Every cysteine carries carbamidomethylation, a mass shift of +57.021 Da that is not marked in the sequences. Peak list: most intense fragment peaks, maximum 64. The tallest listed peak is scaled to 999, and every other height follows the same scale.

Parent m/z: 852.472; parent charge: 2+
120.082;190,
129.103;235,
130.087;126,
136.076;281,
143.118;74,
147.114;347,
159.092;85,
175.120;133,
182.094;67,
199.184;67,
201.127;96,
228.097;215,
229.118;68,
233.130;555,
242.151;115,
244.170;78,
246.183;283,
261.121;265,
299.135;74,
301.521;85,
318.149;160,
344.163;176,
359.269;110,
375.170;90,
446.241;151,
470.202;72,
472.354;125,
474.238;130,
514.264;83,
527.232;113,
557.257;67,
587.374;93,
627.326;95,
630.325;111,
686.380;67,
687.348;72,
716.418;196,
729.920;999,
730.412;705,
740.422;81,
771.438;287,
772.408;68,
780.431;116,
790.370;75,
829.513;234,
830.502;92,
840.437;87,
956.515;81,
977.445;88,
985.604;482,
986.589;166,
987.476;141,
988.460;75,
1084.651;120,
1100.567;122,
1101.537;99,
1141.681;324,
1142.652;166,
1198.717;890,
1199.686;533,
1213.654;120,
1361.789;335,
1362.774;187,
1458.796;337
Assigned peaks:
147.114,y1 +K
246.183,y2 +V
359.269,y3 +I
472.354,y4 +L
587.374,y5 +D
716.418,y6 +E
829.513,y7 +L
985.604,y8 +K[Formyl]
1084.651,y9 +V
1141.681,y10 +G
1198.717,y11 +G
1361.789,y12 +Y
1458.796,y13 +P
729.920,y13^2
780.431,y14^2 +T
129.103,y1-18
130.087,y1-17
771.438,y14-18^2
228.097,b3-18
201.127,DL-28 internal
229.118,DL internal
318.149,PYG internal
375.170,PYGG internal
474.238,PYGGV internal
630.325,PYGGVK[Formyl] internal
136.076,imm. Y
First choice: GSTPYGGVK[Formyl]LEDLIVK
Chance of being right: 0.90
Calculated mass: 1702.9142 Da; Explained intensity: 55%; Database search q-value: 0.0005; Species: Homo sapiens; Order not shown by the fragments: G1-S2

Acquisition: Sample from Homo sapiens. FFPE sections deparaffinized (xylene, ethanol series), lysed/reduced/alkylated at 99°C, trypsin digested, C18 desalted; EASY-nLC 1200 C18 75 min gradient on Q Exactive HF-X, DDA, HCD. Conditions of this sample: material: kidney biopsy, formalin-fixed paraffin-embedded; clinical group: focal segmental glomerulosclerosis (children). Proteins were cut into peptides with trypsin. Dissociation method: HCD.